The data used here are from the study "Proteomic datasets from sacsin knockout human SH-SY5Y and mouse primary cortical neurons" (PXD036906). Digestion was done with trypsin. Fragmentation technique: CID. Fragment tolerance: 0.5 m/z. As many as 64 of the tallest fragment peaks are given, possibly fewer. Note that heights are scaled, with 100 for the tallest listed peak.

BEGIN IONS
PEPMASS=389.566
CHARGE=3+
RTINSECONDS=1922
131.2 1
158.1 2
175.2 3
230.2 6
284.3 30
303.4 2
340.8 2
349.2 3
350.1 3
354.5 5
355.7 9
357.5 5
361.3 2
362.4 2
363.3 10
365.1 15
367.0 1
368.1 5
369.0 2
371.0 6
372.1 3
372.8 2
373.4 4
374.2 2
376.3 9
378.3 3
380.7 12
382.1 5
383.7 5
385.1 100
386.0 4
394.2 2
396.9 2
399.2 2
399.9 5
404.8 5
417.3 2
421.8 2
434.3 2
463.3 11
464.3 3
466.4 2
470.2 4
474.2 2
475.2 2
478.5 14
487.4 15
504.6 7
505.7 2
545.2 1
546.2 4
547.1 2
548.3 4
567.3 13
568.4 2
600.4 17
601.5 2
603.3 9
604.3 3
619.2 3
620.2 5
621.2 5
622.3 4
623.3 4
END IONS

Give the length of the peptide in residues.
Number of residues: 9.

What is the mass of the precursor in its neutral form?
First m/z − 1.00728, then × 3: 1165.676 Da.

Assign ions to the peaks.
385.1: b6++, 284.3: y5++ or y8+++, 600.4: b4, 487.4: b3, 567.3: y5, 175.2: y1, 399.2: y3, 601.5: b4 isotope, 568.4: y5 isotope

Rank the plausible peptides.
{"[TMT6plex]-SGLLPAHSR": 0.99}